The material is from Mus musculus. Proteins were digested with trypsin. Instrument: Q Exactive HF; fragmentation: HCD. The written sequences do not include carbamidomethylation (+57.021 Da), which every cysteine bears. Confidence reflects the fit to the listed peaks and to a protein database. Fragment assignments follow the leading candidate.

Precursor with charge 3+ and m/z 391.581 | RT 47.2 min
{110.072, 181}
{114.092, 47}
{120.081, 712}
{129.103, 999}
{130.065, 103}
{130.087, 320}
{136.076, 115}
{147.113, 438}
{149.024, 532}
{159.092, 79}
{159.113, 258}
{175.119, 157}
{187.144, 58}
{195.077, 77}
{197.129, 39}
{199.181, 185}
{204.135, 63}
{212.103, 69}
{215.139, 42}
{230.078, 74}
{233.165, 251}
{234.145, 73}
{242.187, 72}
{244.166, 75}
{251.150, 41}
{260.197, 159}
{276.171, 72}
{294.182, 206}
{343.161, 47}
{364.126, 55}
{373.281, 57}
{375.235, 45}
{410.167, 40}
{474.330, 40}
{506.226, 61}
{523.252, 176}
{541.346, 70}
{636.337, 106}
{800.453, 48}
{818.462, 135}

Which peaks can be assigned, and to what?
129.103,y1-18
130.087,y1-17
147.113,y1
187.144,y3^2+
199.181,a2
234.145,b4-17^2+
242.187,y2-18
260.197,y2
373.281,y3
474.330,y4
800.453,b7
818.462,y7

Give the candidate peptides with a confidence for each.
#1 LLKENTTLLK: 99%

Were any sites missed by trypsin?
The count is 1, after K3.

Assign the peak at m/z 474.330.
Peak m/z 474.330 -> y4: the last 4 residues (TLLK), charge 1+.